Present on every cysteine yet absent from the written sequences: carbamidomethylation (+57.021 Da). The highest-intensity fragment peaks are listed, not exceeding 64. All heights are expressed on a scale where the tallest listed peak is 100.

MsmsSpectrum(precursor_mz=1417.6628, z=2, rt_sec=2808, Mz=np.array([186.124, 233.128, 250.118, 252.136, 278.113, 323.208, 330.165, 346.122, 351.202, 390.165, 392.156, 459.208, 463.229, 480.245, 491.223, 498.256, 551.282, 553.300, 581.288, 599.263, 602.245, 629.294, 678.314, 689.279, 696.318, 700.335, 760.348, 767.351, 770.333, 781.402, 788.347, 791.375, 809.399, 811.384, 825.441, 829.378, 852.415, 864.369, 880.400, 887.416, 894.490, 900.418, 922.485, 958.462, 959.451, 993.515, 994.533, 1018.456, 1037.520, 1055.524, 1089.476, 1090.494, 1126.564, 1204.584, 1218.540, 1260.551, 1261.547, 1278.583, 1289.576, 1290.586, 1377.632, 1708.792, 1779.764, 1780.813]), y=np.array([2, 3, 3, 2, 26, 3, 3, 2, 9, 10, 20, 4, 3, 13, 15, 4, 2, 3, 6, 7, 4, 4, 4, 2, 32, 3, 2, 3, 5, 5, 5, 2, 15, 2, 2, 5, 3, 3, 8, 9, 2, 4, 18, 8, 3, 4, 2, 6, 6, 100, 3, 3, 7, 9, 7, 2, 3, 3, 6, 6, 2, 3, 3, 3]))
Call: NYNVPYEPDSVVMAEAPPGVETDLID - 90%
Formula: C125H188N28O45S
Calculated monoisotopic mass: 2833.3004 Da
Protein: IST1 homolog (IST1, P53990)
Fragment matches: y(10) = 1055.524, b(2) = 278.113, b(3) = 392.156, b(4) = 491.223, int PPGVE = 480.245, int PYE = 390.165, int PPGV = 351.202, y(9) = 958.462, y(11) = 1126.564, int PGVETD = 599.263, y(10)-H2O = 1037.520, int PDSVVM = 629.294, int PYEPD = 602.245, int PDSVV = 498.256, int ETDL = 459.208, a(2) = 250.118, a(4) = 463.229, int VET = 330.165, b(11)-NH3 = 1261.547, b(11)-H2O = 1260.551, b(12) = 1377.632, int PPG = 252.136, int ETD = 346.122, int PYEPDS = 689.279

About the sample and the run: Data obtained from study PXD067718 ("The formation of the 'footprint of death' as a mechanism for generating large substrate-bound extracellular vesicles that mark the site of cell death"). Source organism: Homo sapiens. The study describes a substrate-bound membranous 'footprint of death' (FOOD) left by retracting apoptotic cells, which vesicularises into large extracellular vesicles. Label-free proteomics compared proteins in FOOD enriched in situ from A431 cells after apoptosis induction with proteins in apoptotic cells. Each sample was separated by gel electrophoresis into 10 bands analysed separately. Experimental condition: strain: A431; treatment: BH3-mimetic cocktail (ABT-737 plus S63845); dose: 2.5 µM ABT-737, 0.5 µM S63845. Proteins were subjected to digestion with trypsin. Spectra were recorded on Orbitrap Eclipse using HCD fragmentation.